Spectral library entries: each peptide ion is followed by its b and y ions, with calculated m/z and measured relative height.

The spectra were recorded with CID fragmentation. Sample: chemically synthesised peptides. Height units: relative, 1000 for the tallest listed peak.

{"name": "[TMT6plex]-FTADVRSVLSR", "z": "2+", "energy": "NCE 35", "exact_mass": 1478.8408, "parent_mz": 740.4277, "ms2": [[359.222,10,"y6++"],[377.239,50,"b1"],[408.756,50,"y7++"],[460.264,20,"b6++"],[474.303,10,"y4"],[478.286,40,"b2"],[549.323,40,"b3"],[552.312,20,"y10++"],[553.314,20,"b8++"],[561.336,70,"y5"],[609.856,50,"b9++"],[653.372,110,"b10++"],[664.350,1000,"b4"],[717.437,50,"y6"],[763.419,20,"b5"],[816.505,480,"y7"],[919.520,30,"b6"],[931.532,30,"y8"],[1002.569,20,"y9"],[1103.617,20,"y10"],[1105.620,10,"b8"],[1218.704,20,"b9"],[1305.736,70,"b10"]]}

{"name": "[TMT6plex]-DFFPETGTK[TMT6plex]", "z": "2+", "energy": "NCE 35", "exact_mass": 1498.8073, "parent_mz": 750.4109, "ms2": [[345.197,240,"b1"],[376.276,70,"y1"],[477.323,40,"y2"],[492.266,330,"b2"],[534.345,100,"y3"],[635.393,240,"y4"],[639.334,640,"b3"],[736.387,20,"b4"],[764.435,40,"y5"],[861.488,1000,"y6"],[865.429,150,"b5"],[966.477,50,"b6"],[1008.556,220,"y7"],[1023.498,20,"b7"],[1124.546,40,"b8"],[1155.625,180,"y8"]]}

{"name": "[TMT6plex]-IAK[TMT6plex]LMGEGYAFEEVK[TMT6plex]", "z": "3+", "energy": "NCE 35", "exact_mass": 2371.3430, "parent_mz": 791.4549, "ms2": [[343.254,50,"b1"],[376.276,230,"y1"],[386.278,100,"b3++"],[414.291,20,"b2"],[442.820,130,"b4++"],[475.344,250,"y2"],[476.271,50,"y6++"],[508.341,200,"b5++"],[536.851,90,"b6++"],[586.313,50,"y8++"],[601.373,460,"b7++"],[604.387,260,"y3"],[629.883,410,"b8++"],[711.415,830,"b9++"],[733.429,380,"y4"],[746.934,1000,"b10++"],[771.549,40,"b3"],[820.468,330,"b11++"],[880.498,410,"y5"],[884.989,470,"b12++"],[949.510,520,"b13++"],[951.535,310,"y6"],[980.037,70,"y13++"],[999.045,220,"b14++"],[1015.674,280,"b5"],[1072.695,140,"b6"],[1114.598,60,"y7"],[1171.620,160,"y8"],[1201.738,40,"b7"],[1258.759,20,"b8"],[1300.662,20,"y9"],[1357.684,70,"y10"],[1421.823,20,"b9"],[1488.724,30,"y11"],[1492.860,30,"b10"],[1601.808,10,"y12"]]}

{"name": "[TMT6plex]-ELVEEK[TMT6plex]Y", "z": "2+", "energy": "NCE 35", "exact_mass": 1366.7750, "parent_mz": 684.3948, "ms2": [[359.213,370,"b1"],[472.297,370,"b2"],[505.292,20,"y6++"],[539.339,340,"y2"],[571.365,340,"b3"],[593.858,1000,"b6++"],[668.382,330,"y3"],[700.408,190,"b4"],[797.424,360,"y4"],[829.450,300,"b5"],[896.493,250,"y5"],[1009.577,270,"y6"],[1186.708,10,"b6"]]}

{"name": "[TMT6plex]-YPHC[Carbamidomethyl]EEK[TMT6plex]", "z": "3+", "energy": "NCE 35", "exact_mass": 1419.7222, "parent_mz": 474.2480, "ms2": [[253.163,10,"y2++"],[314.176,390,"b3++"],[317.684,20,"y3++"],[376.276,510,"y1"],[393.234,300,"b1"],[394.192,540,"b4++"],[397.699,420,"y4++"],[458.713,360,"b5++"],[466.229,250,"y5++"],[490.286,210,"b2"],[505.318,800,"y2"],[514.755,120,"y6++"],[523.234,270,"b6++"],[627.345,1000,"b3"],[634.361,720,"y3"],[794.392,310,"y4"]]}

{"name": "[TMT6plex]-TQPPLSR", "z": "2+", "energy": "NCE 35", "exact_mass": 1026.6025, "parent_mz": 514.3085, "ms2": [[175.119,254,"y1"],[262.151,30,"y2"],[285.174,30,"y5++"],[331.218,269,"b1"],[375.235,30,"y3"],[459.276,1000,"b2"],[472.288,105,"y4"],[556.329,269,"b3"],[569.341,746,"y5"],[653.382,15,"b4"],[697.399,269,"y6"],[766.466,373,"b5"],[853.498,284,"b6"]]}

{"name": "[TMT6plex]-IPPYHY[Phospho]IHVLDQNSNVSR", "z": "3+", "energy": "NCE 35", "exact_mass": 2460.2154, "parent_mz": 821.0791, "ms2": [[262.151,10,"y2"],[343.254,290,"b1"],[361.219,20,"y3"],[419.245,90,"b5++"],[460.215,10,"y8++"],[475.262,50,"y4"],[537.360,10,"b3"],[540.759,360,"b6++"],[562.294,50,"y5"],[566.291,30,"y10++"],[597.302,190,"b7++"],[634.821,90,"y11++"],[665.831,580,"b8++"],[676.337,90,"y6"],[691.363,50,"y12++"],[700.423,110,"b4"],[715.365,920,"b9++"],[771.907,300,"b10++"],[804.396,440,"y7"],[812.878,90,"y13++"],[829.421,100,"b11++"],[837.482,60,"b5"],[881.407,50,"y14++"],[893.450,50,"b12++"],[919.423,190,"y8"],[950.471,60,"b13++"],[962.939,40,"y15++"],[1011.465,280,"y16++"],[1032.507,510,"y9"],[1051.009,70,"b15++"],[1059.991,1000,"y17++"],[1080.512,20,"b6"],[1100.543,100,"b16++"],[1131.575,180,"y10"],[1144.059,50,"b17++"],[1193.596,110,"b7"],[1268.634,150,"y11"],[1330.655,10,"b8"],[1381.718,30,"y12"]]}

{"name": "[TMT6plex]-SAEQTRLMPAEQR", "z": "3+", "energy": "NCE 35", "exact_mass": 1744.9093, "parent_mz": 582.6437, "ms2": [[175.119,20,"y1"],[300.659,10,"y5++"],[303.178,250,"y2"],[388.239,20,"b2"],[451.748,90,"b6++"],[503.257,10,"y4"],[508.290,20,"b7++"],[517.282,80,"b3"],[551.295,20,"y9++"],[600.310,110,"y5"],[615.325,120,"y10++"],[622.337,30,"b9++"],[645.341,50,"b4"],[657.856,200,"b10++"],[715.364,20,"y12++"],[722.377,1000,"b11++"],[731.350,60,"y6"],[746.388,10,"b5"],[786.406,100,"b12++"],[844.435,50,"y7"],[1146.614,10,"b8"]]}

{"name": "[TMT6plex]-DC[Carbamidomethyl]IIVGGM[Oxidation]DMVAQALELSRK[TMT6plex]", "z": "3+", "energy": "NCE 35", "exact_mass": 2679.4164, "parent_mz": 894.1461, "ms2": [[376.276,250,"y1"],[618.312,500,"b3"],[731.396,750,"b4"],[732.493,500,"y4"],[737.934,500,"y11++"],[795.448,250,"y12++"],[830.464,1000,"b5"],[861.536,500,"y5"],[868.965,750,"y13++"],[975.521,500,"y16++"],[1088.605,250,"y18++"],[1168.620,250,"y19++"]]}

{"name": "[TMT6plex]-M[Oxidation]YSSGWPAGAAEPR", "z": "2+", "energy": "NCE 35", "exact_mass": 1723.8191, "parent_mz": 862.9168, "ms2": [[272.172,540,"y2"],[377.206,100,"b1"],[384.704,10,"y8++"],[401.214,30,"y3"],[472.251,60,"y4"],[477.743,30,"y9++"],[540.269,50,"b2"],[543.289,40,"y5"],[593.286,10,"y12++"],[600.310,130,"y6"],[627.301,90,"b3"],[671.347,50,"y7"],[674.818,20,"y13++"],[714.333,60,"b4"],[768.400,1000,"y8"],[771.354,110,"b5"],[954.479,120,"y9"],[957.434,450,"b6"],[1011.501,250,"y10"],[1054.487,20,"b7"],[1098.533,260,"y11"],[1125.524,90,"b8"],[1182.545,30,"b9"],[1185.565,310,"y12"],[1253.582,70,"b10"],[1324.619,70,"b11"],[1348.628,320,"y13"],[1453.662,560,"b12"],[1550.715,20,"b13"]]}

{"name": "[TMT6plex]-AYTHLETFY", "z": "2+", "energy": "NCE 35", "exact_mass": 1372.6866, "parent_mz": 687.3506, "ms2": [[329.150,76,"y2"],[351.692,208,"b4++"],[408.234,170,"b5++"],[430.197,38,"y3"],[464.271,19,"b2"],[472.756,642,"b6++"],[523.279,1000,"b7++"],[559.240,19,"y4"],[565.318,94,"b3"],[596.814,453,"b8++"],[702.377,226,"b4"],[815.461,226,"b5"],[944.504,226,"b6"],[1045.552,38,"b7"]]}